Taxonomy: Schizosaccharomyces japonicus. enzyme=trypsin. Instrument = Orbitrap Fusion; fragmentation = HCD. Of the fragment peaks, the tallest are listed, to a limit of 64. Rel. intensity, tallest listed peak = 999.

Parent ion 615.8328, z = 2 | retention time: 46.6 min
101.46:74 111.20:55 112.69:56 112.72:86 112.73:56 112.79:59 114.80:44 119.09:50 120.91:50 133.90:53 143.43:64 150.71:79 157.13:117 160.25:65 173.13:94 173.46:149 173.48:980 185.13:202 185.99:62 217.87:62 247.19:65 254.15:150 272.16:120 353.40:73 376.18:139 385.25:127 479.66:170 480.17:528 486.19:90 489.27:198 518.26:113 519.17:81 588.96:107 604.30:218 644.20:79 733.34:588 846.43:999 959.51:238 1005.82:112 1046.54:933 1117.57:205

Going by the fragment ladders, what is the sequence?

Precursor at m/z 615.8328 and 2+, hence neutral mass 1229.651 Da.

y series, read from the C-terminus, starting from water plus a proton (19.018):
y(n) 376.18: +357.16 = a gap (residues unknown)
y(n) 489.27: +113.09 = L/I
y(n) 604.30: +115.03 = D
y(n) 733.34: +129.04 = E
y(n) 846.43: +113.09 = L/I
y(n) 959.51: +113.08 = L/I
y(n) 1046.54: +87.03 = S
y(n) 1117.57: +71.03 = A
What is left from the last y ion to MH+: 113.09 = L/I

The b series is read from the N-terminus and starts from a proton (1.007):
b2 185.13: +184.12 = a mass that would fit A + L/I
b3 272.16: +87.03 = S
b4 385.25: +113.09 = L/I

What the steps support is LASLLEDL[gap 357.16]; they leave the rest open. Mass does not tell L from I, so L stands for either.

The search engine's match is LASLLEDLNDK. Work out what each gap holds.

- NDK: calculated 357.165, observed 357.16
Its calculated mass is 1229.650 Da, and the precursor gives 1229.651.

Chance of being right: 99%
What each peak is: 376.18 is y3, 489.27 is y4, 604.30 is y5, 733.34 is y6, 846.43 is y7, 959.51 is y8, 1046.54 is y9, 1117.57 is y10, 185.13 is b2, 272.16 is b3, 385.25 is b4, 254.15 is b3-H2O, 157.13 is a2